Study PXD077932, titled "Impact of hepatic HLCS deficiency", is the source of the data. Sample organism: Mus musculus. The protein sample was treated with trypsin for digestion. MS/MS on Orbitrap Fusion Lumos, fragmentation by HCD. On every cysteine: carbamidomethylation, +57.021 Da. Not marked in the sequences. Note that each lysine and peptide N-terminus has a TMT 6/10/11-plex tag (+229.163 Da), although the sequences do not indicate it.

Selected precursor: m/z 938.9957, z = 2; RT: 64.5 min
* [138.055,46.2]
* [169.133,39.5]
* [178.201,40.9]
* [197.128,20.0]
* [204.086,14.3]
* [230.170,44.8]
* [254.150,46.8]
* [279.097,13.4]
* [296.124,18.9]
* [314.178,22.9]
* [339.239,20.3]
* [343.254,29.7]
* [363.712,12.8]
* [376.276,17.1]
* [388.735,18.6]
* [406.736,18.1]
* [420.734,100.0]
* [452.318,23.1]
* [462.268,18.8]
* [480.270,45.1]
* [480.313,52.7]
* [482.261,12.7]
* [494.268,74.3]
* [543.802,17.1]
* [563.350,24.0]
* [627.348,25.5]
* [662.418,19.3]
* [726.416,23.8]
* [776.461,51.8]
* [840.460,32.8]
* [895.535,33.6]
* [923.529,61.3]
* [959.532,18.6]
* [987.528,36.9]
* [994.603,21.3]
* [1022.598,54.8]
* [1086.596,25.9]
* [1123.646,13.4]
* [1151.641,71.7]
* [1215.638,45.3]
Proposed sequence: LHM(ox)VNFVEPVGLNY - very strong, 99%
Modified residues: oxidation on M3; Monoisotopic mass: 1875.9756 Da; Mass error: +0.7 ppm; Matched intensity: 56%; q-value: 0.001; Protein match: Peroxisomal acyl-coenzyme A oxidase 1 (Acox1, Q9R0H0); Order not fixed by the main ion series: P9-L12, N13-Y14
Assigned peaks: y2 at 296.124 | b1 at 343.254 | b2 at 480.313 | b3 at 627.348 | b4 at 726.416 | b5 at 840.460 | b6 at 987.528 | b7 at 1086.596 | b7^2 at 543.802 | b8 at 1215.638 | y2-NH3 at 279.097 | b3-CH4SO at 563.350 | b4-CH4SO at 662.418 | b5-CH4SO at 776.461 | b6-CH4SO at 923.529 | b7-CH4SO at 1022.598 | b8-CH4SO at 1151.641 | a2 at 452.318 | a6 at 959.532 | int. PVG at 254.150 | cleaved tag at 230.170